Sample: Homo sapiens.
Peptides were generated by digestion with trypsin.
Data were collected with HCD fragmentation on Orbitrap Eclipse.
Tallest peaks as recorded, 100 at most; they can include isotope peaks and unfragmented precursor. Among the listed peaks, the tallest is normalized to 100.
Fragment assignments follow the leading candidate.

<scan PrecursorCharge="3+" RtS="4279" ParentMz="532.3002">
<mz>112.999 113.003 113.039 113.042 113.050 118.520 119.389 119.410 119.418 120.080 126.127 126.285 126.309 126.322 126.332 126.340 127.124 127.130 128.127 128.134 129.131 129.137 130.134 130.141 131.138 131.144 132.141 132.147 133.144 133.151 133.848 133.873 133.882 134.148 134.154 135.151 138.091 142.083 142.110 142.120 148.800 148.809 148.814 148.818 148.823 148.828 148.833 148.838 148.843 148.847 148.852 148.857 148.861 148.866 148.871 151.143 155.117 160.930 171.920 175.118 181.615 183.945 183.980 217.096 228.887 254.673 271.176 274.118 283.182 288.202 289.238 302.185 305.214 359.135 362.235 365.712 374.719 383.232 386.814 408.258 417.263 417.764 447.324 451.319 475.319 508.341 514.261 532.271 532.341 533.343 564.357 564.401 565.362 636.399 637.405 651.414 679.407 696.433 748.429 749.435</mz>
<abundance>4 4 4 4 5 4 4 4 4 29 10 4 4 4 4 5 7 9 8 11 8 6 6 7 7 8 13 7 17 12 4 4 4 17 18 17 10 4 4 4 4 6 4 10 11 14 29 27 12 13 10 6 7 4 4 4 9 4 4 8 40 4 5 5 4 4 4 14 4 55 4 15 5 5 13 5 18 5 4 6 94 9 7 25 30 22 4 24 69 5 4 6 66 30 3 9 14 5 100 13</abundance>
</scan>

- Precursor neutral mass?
  Result 1593.879 Da; calc: (m/z − 1.00728) × 3.

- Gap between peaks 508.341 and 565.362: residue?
  Observed difference: 57.021. Matching residue: glycine (G). Residue mass: 57.021.

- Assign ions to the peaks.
  451.319 is y1 | 508.341 is y2 | 254.673 is y2++ | 565.362 is y3 | 283.182 is y3++ | 636.399 is y4 | 362.235 is b1 | 475.319 is b2 | 679.407 is b4 | 748.429 is b5-H3PO4 | 447.324 is a2 | 651.414 is a4 | 120.080 is immonium F | 305.214 is cleaved tag | 126.127 is reporter | 127.124 is reporter | 127.130 is reporter | 128.127 is reporter | 128.134 is reporter | 129.131 is reporter | 129.137 is reporter | 130.134 is reporter | 130.141 is reporter | 131.138 is reporter | 131.144 is reporter | 132.141 is reporter | 132.147 is reporter | 133.144 is reporter | 133.151 is reporter | 134.148 is reporter | 134.154 is reporter | 135.151 is reporter | 637.405 is y4 isotope | 749.435 is b5-H3PO4 isotope

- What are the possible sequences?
  (+304.21)-GLGFS(+79.97)IAGGK(+304.21)
P(correct): 99%

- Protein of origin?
  Protein scribble homolog (SCRIB, Q14160), residues 871 to 880.

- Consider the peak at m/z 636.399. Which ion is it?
  For m/z 636.399, the assignment is y4: the last 4 residues (AGGK), charge 1+.